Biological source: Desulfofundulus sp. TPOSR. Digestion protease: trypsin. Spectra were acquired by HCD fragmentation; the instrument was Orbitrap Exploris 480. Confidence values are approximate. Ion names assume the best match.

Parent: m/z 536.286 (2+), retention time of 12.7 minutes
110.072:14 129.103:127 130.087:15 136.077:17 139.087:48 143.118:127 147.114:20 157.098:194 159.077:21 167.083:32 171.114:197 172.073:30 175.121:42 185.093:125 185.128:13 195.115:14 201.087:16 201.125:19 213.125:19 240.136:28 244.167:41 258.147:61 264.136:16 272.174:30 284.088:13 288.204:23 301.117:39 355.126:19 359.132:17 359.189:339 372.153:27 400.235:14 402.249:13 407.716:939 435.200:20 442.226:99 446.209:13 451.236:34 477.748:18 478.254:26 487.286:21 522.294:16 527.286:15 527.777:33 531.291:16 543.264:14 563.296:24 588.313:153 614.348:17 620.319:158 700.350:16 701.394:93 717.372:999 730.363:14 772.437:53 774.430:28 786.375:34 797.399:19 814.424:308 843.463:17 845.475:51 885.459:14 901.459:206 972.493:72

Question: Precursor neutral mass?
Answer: 1070.557 Da = 2 × (m/z − 1.00728).

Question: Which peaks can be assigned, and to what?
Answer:
- y1, 175.121
- y2, 272.174
- y3, 400.235
- y4, 563.296
- y5, 620.319
- y6, 717.372
- y6^2, 359.189
- y7, 814.424
- y7^2, 407.716
- y8, 901.459
- y8^2, 451.236
- y9, 972.493
- b2, 171.114
- b3, 258.147
- y6-NH3, 700.350
- y7-NH3, 797.399
- y8-H2O^2, 442.226
- y9-H2O^2, 477.748
- b3-H2O, 240.136
- a2, 143.118
- parent-H2O^2, 527.286
- parent-NH3^2, 527.777
- int(SP-CO), 157.098
- int(AS), 159.077
- int(SP-H2O), 167.083
- int(SP), 185.093
- int(PP), 195.115
- int(PGYQ), 446.209
- Y immonium, 136.077

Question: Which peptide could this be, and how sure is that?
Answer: VASPPGYQPR
Estimated probability: 0.99
Lower-ranked matches: n/a

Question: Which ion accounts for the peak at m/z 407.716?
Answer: m/z 407.716, ion y7^2, the last 7 residues (PPGYQPR), charge 2+.

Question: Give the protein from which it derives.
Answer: Ornithine carbamoyltransferase (argF, A0A6N7IMA3, Desulfofundulus thermobenzoicus), residues 187 to 196; number of other genes with the same peptide: 1.

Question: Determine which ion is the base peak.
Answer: mz=717.372; ion=y6; description=the last 6 residues (PGYQPR), charge 1+